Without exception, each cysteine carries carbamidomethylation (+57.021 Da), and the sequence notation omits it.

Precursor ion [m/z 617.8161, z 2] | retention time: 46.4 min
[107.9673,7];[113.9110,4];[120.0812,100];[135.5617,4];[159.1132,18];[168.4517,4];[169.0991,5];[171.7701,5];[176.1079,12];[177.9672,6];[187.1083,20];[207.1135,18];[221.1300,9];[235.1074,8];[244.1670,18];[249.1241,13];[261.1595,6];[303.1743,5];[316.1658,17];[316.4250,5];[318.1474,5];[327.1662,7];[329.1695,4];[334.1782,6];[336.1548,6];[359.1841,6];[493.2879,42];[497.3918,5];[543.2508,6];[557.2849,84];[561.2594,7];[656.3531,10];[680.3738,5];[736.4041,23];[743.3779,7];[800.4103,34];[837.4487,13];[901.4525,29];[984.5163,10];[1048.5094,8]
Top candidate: VSFTGSVPTGM(ox)K(+8) (99%)
PTMs: oxidation on M11 and a heavy SILAC label on K12 | Elemental formula: C47[13C]6H87N11[15N]2O18S | Mass error: +1.8 ppm | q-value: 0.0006 | Organism: Homo sapiens | Measured neutral mass: 1233.618 Da
Fragment assignments:
120.0812	immonium F
159.1132	a2
169.0991	b2-H2O
187.1083	b2
207.1135	int. SF-CO
221.1300	int. FT-CO
235.1074	int. SF
249.1241	int. FT
316.1658	b3-H2O
318.1474	int. SFT-H2O
334.1782	b3
336.1548	int. SFT
359.1841	y3
493.2879	y5-CH4SO
557.2849	y5
561.2594	b6-H2O
656.3531	y6
736.4041	y8-CH4SO
743.3779	y7
800.4103	y8
901.4525	y9
1048.5094	y10

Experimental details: The origin of the sample is Homo sapiens. The digest was prepared with trypsin. Acquired on Q Exactive with HCD.